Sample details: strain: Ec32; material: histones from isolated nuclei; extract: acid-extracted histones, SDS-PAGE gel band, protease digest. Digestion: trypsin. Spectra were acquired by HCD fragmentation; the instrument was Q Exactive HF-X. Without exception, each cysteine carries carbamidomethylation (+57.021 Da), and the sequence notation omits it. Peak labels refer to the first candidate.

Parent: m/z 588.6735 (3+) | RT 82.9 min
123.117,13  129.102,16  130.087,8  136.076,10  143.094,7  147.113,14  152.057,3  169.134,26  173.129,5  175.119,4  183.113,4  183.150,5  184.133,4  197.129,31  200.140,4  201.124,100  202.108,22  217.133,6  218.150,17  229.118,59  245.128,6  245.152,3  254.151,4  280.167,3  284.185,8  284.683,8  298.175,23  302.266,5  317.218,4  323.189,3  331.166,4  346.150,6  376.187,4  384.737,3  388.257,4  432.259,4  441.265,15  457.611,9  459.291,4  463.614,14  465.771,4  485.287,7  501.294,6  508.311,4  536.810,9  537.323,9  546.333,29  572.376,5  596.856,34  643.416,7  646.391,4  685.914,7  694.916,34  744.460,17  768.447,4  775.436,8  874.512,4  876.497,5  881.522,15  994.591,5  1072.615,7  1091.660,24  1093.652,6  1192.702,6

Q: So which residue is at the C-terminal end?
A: Lysine [K].

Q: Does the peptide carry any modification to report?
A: Modifications to report: none.

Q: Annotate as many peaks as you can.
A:
* 147.113 = y1
* 218.150 = y2
* 317.218 = y3
* 388.257 = y4
* 459.291 = y5
* 572.376 = y6
* 643.416 = y7
* 744.460 = y8
* 881.522 = y9
* 441.265 = y9^2+
* 1091.660 = y11
* 546.333 = y11^2+
* 1192.702 = y12
* 596.856 = y12^2+
* 646.391 = y13^2+
* 694.916 = y14^2+
* 463.614 = y14^3+
* 768.447 = y15^2+
* 229.118 = b2
* 376.187 = b3
* 129.102 = y1-18
* 130.087 = y1-17
* 200.140 = y2-18
* 432.259 = y9-18^2+
* 537.323 = y11-18^2+
* 685.914 = y14-18^2+
* 201.124 = a2
* 169.134 = internal-PV-28
* 197.129 = internal-PV
* 217.133 = internal-FP-28
* 245.128 = internal-FP
* 280.167 = internal-PVT-18
* 298.175 = internal-PVT
* 508.311 = internal-PVTPI

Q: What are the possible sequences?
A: DLFPVTPIHTALAAVAK (99%)